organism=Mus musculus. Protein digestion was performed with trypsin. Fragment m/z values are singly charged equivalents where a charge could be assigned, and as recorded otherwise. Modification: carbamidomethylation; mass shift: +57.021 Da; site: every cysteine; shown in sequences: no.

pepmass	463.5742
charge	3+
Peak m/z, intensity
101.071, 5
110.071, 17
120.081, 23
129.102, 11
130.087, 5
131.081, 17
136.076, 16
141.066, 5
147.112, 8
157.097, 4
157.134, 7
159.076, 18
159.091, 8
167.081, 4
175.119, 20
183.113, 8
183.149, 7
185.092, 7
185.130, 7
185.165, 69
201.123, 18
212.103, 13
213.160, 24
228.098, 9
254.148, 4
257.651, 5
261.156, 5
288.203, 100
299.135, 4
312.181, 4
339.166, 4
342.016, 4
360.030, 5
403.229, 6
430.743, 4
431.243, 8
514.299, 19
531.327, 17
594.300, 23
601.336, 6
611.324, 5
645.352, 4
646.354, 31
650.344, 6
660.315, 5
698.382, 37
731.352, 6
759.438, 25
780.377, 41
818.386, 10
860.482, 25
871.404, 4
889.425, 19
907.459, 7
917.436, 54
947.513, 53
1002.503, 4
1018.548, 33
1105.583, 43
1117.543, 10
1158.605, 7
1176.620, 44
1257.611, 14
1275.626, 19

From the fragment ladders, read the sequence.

The precursor ion at m/z 463.5742 carries charge 3+, so its neutral mass is 1387.701 Da.

y ladder from the C-terminus, baseline water + proton = 19.018:
y1 175.119: +156.101 = R
y3 431.243: +256.124 = tentatively Q + Q
y4 594.300: +163.057 = Y
y5 780.377: +186.077 = W
y6 917.436: +137.059 = H
y8 1117.543: +200.107 = a gap that may be L/I + S, or T + V (this step gives no order)
y10 1275.626: +158.083 = a gap that may be A + S, or G + T (this step gives no order)
Last y -> MH+ (whole peptide): 113.08 = L/I

Result: L[158.083 Da][200.107 Da]HWY[256.124 Da]R, incomplete where a mass is shown. L is written for L/I.

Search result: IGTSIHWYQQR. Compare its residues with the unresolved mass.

158.083 = GT (calculated 158.069)
200.107 = SI (calculated 200.116)
256.124 = QQ (calculated 256.117)
The peptide's calculated mass is 1387.700 Da.

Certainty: near certain
Peak labels:
- y1, 175.119
- y3, 431.243
- y4, 594.300
- y5, 780.377
- y6, 917.436
- y8, 1117.543
- y10, 1275.626
- y10-H2O, 1257.611
- b3-H2O, 254.148
- immonium Q, 101.071
- immonium H, 110.071
- immonium Y, 136.076
- immonium W, 159.091